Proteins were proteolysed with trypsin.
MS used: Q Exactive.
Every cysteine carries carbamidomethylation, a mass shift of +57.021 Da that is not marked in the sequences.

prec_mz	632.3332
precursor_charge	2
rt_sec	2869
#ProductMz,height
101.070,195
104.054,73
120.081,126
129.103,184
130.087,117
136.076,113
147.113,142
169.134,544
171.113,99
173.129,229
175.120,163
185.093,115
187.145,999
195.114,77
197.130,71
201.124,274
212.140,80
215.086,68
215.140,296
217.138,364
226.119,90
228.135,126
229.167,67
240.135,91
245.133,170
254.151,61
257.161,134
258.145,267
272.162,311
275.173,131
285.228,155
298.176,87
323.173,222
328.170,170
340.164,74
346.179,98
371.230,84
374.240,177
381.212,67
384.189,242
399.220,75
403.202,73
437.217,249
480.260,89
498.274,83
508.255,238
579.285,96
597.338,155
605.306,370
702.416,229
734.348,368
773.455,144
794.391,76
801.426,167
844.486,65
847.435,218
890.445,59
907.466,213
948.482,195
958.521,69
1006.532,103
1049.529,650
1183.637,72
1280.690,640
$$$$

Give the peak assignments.
ion	m/z
y1+	175.120
y5+	605.306
y6+	734.348
y7+	847.435
y8+	948.482
y9+	1049.529
b2+	215.140
y3-NH3+	384.189
b2-H2O+	197.130
b3-H2O+	298.176
a2+	187.145
imm F	120.081

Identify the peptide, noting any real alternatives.
* TITTLEGFPER, 99%

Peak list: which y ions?
y1, y5, y6, y7, y8 and y9.